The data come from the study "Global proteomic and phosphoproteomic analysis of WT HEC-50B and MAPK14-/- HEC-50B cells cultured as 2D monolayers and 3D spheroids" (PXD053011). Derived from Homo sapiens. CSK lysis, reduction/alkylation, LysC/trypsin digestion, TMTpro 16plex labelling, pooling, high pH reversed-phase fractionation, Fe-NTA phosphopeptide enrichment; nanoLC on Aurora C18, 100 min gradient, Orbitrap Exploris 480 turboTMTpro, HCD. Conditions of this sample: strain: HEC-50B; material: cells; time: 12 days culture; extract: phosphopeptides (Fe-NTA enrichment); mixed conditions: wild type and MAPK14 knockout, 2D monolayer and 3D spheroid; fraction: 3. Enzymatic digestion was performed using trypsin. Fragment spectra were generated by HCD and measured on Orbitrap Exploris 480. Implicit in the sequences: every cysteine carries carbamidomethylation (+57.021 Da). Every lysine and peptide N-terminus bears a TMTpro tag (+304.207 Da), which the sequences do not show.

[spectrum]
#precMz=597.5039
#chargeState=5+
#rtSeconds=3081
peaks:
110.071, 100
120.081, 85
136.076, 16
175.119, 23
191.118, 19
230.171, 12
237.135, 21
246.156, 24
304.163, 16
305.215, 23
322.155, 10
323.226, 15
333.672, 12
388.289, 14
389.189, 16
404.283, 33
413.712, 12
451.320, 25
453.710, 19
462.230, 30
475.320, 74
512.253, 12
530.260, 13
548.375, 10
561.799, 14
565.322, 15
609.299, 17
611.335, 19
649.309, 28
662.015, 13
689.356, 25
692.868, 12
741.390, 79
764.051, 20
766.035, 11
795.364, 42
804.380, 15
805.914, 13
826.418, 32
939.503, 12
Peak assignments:
mz,ion
175.119,y1
689.356,y6
826.418,y7
413.712,y7 2+
939.503,y8
804.380,y13 2+
404.283,b1
475.320,b2
110.071,immonium H
305.215,intact tag
Candidate peptides: {"VAVDDSESLRCEELHLHAENLSR": 0.90}
Modifications: only the fixed ones; Formula: C118[13C]7H204N36[15N]2O44S; Bonds covered: 7 of 22; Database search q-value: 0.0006; From protein: Ubiquitin carboxyl-terminal hydrolase 34 (USP34, Q70CQ2); Residues: 1370-1392; Taxon: Homo sapiens; Precursor neutral mass: 2982.483 Da